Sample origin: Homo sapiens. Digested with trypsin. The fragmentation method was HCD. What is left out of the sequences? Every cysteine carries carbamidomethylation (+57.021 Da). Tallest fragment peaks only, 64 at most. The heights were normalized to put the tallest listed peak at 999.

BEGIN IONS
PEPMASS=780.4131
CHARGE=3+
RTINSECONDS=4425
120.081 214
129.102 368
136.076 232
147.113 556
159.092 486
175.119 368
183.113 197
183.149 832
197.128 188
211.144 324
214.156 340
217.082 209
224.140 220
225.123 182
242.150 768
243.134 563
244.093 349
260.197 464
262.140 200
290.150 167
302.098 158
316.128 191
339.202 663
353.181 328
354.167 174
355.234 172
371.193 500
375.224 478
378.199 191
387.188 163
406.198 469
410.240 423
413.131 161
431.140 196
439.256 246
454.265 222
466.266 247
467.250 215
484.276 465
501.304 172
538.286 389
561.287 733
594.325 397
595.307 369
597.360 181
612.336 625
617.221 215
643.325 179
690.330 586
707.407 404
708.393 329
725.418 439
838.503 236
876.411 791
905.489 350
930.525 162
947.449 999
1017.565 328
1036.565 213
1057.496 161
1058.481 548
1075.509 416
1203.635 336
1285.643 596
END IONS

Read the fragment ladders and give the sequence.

From precursor m/z 780.4131 and charge 3+, the neutral mass comes to 2338.217 Da.

The y-ion series, read from the C-terminus, with a start of 19.018 (water plus a proton):
y1 147.113: +128.095 = K
y2 260.197: +113.084 = L/I
y3 375.224: +115.027 = D
y 561.287: +186.063 = maybe W, or A + D, or E + G; order not shown
y 690.330: +129.043 = E
y 876.411: +186.081 = W
y 947.449: +71.038 = A
y 1075.509: +128.060 = Q
y 1285.643: +210.134 = maybe L/I + P; order not shown
Gap from the last y ion to MH+: 1053.58 = a gap of unknown composition

b ions: N-terminus first, starting mass one proton (1.007):
b2 242.150: +241.143 = maybe L/I + Q; order not shown
b3 371.193: +129.043 = E
b4 484.276: +113.083 = L/I
b5 612.336: +128.060 = Q
b6 725.418: +113.082 = L/I
b7 838.503: +113.085 = L/I

Joining the ladders at b 838.503 and y 1285.643: 216.09 = maybe D + T, or E + S; order not shown

The steps fix {241.143}ELQLL{216.09}{210.134}QAWE{186.063}DLK, where a mass stands for residues that they leave open. Each L may be isoleucine.

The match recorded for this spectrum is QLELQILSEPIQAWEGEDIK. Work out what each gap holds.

- QL: calculated 241.143, observed 241.143
- SE: calculated 216.075, observed 216.09
- PI: calculated 210.137, observed 210.134
- GE: calculated 186.064, observed 186.063
The peptide's calculated mass is 2338.206 Da.

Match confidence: 99%
Fragment annotation:
147.113 → y1
260.197 → y2
375.224 → y3
561.287 → y5
690.330 → y6
876.411 → y7
947.449 → y8
1075.509 → y9
1285.643 → y11
643.325 → y11 2+
242.150 → b2
371.193 → b3
484.276 → b4
612.336 → b5
725.418 → b6
838.503 → b7
129.102 → y1-H2O
1057.496 → y9-H2O
1058.481 → y9-NH3
224.140 → b2-H2O
225.123 → b2-NH3
353.181 → b3-H2O
354.167 → b3-NH3
466.266 → b4-H2O
467.250 → b4-NH3
594.325 → b5-H2O
595.307 → b5-NH3
707.407 → b6-H2O
708.393 → b6-NH3
1036.565 → b9-H2O
214.156 → a2
183.149 → int. PI-CO
211.144 → int. PI
217.082 → int. SE
243.134 → int. LE
302.098 → int. GED
316.128 → int. WE
339.202 → int. PIQ
355.234 → int. LQI
410.240 → int. PIQA
431.140 → int. EGED
159.092 → imm W